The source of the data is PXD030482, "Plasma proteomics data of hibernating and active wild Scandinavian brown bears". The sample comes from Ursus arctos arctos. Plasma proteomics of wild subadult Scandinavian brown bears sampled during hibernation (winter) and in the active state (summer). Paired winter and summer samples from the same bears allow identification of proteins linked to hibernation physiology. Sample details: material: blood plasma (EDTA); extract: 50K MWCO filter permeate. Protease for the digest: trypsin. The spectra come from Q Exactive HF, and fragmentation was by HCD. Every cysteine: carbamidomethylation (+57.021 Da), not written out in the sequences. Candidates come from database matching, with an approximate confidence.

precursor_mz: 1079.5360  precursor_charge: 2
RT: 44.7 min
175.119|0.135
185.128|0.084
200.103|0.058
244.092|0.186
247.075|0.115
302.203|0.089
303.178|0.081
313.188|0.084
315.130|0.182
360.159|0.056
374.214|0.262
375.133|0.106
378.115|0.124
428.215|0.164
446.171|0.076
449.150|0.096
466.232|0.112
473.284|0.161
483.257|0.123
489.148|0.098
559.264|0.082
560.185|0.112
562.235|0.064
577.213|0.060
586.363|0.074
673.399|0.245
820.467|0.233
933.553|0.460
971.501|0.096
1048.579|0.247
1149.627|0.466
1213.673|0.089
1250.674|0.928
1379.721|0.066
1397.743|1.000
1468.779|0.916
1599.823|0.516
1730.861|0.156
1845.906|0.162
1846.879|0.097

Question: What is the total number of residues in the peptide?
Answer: It contains 19 residues.

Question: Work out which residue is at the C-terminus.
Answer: The residue is arginine (R).

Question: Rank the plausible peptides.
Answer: LAQDMMAFTTDLFSLVAQR
Reliability: 99%

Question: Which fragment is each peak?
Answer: 175.119 [y_1], 185.128 [b_2], 200.103 [int. AQ], 244.092 [int. QD], 247.075 [int. DM], 303.178 [y_2], 313.188 [b_3], 315.130 [int. AQD], 374.214 [y_3], 375.133 [int. QDM], 378.115 [int. DMM], 428.215 [b_4], 446.171 [int. AQDM], 449.150 [int. DMMA], 473.284 [y_4], 586.363 [y_5], 673.399 [y_6], 820.467 [y_7], 933.553 [y_8], 1048.579 [y_9], 1149.627 [y_10], 1250.674 [y_11], 1379.721 [y_12-H2O], 1397.743 [y_12], 1468.779 [y_13], 1599.823 [y_14], 1730.861 [y_15]

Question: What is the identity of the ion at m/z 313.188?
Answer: The signal at m/z 313.188 is annotated b_3: the first 3 residues (LAQ), charge 1+.

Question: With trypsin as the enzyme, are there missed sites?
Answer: It has none.

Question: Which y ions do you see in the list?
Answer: y1, y2, y3, y4, y5, y6, y7, y8, y9, y10, y11, y12, y13, y14 and y15.